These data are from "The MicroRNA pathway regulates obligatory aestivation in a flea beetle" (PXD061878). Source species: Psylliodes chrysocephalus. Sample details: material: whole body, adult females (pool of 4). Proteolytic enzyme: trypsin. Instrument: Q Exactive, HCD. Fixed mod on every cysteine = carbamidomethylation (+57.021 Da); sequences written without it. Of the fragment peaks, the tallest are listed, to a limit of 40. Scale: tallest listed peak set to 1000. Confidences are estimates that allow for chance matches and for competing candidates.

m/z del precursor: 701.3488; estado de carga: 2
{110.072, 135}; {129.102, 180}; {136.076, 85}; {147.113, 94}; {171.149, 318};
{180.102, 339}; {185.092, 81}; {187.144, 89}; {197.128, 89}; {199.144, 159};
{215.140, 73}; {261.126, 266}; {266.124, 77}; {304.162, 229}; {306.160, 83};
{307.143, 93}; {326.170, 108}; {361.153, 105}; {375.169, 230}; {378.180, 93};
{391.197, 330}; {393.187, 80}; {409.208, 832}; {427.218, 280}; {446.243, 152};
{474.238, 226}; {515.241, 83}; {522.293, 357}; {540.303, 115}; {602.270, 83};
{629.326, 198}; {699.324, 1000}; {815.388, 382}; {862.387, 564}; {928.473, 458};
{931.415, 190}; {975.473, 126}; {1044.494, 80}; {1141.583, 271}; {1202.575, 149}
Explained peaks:
| m/z | ion |
|---|---|
| 147.113 | y1 |
| 307.143 | y2 |
| 378.180 | y3 |
| 515.241 | y4 |
| 602.270 | y5 |
| 699.324 | y6 |
| 862.387 | y7 |
| 975.473 | y8 |
| 326.170 | b3 |
| 427.218 | b4 |
| 540.303 | b5 |
| 129.102 | y1-H2O |
| 361.153 | y3-NH3 |
| 409.208 | b4-H2O |
| 522.293 | b5-H2O |
| 197.128 | a2 |
| 185.092 | internal PS |
| 187.144 | internal LT-CO |
| 215.140 | internal LT |
| 393.187 | internal PSHA |
| 110.072 | imm(H) |
| 136.076 | imm(Y) |
Top candidate: [Gln->pyro-Glu]-QLTTLYPSHACK - very strong
PTMs: cyclisation to pyroglutamate on the N-terminus
Elemental formula: C62H96N16O19S
Calculated monoisotopic mass: 1400.6758 Da
Matched intensity: 53%
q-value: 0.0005
Protein match: phenylalanine 4-monooxygenase (PSYICH_LOCUS2991, A0A9P0G8Q8)
Protein positions: 204-215
Taxon: Psylliodes chrysocephalus
Another precursor seems to contribute: IM[Oxidation]NVIGEPIDER/2 at m/z 701.36, with b2 261.126, y2 304.162, b3 375.169, b4 474.238, y5 629.326, y7 815.388, y8 928.473, y10 1141.583